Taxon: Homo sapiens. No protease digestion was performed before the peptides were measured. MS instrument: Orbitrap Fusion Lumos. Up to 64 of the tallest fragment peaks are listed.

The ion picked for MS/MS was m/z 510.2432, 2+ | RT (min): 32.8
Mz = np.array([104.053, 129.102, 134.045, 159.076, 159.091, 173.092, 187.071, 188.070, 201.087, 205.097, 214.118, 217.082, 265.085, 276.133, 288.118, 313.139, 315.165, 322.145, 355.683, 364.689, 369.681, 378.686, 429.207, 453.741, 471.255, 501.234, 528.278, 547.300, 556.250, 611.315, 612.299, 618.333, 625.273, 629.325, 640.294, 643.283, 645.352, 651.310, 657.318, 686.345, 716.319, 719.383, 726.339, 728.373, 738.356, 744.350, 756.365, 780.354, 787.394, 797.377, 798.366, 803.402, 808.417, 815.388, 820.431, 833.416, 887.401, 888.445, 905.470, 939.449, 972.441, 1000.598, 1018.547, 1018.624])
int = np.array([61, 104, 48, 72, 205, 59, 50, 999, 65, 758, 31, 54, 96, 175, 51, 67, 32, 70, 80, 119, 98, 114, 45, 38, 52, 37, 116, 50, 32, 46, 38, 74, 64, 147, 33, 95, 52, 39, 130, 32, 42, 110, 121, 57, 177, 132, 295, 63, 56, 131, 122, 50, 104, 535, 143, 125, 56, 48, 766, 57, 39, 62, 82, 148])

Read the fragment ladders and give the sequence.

Charge 2+ and m/z 510.2432 put the neutral mass of the precursor at 1018.472 Da.

The y series goes from the C-terminus, and its starting value is water plus a proton (19.018):
y1 205.097: +186.079 = W
y2 276.133: +71.036 = A
y ion 833.416: +557.283 = residues not identified by this step
Taking the last y ion from MH+ leaves 186.06 = possibly W, or A + D, or E + G (order not shown)

b series, N-terminal end first, starting from the mass of a proton (1.007):
b ion 187.071: +186.064 = possibly W, or A + D, or E + G (order not shown)
b ion 315.165: +128.094 = K
b ion 429.207: +114.042 = N
b ion 528.278: +99.071 = V
b ion 657.318: +129.040 = E
b ion 744.350: +87.032 = S
b ion 815.388: +71.038 = A
From the final b ion to the whole peptide (MH+ minus water): 186.08 = W

Putting the steps together: [gap 186.064]KNVESAW. This is not a full sequence.

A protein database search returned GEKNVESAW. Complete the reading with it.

186.064 = GE (calculated 186.064)
Calculated mass 1018.472 Da; observed 1018.472 Da.

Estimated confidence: 99%
Matched peaks:
a2	159.076
imm(W)	159.091
b2	187.071
y1	205.097
y2	276.133
internal ESA	288.118
b3	315.165
b4	429.207
internal EKNV	471.255
parent-H2O^2	501.234
b5	528.278
a6	629.325
b6-NH3	640.294
b6	657.318
b7-H2O	726.339
b7	744.350
a8	787.394
b8-H2O	797.377
b8-NH3	798.366
b8	815.388
y7	833.416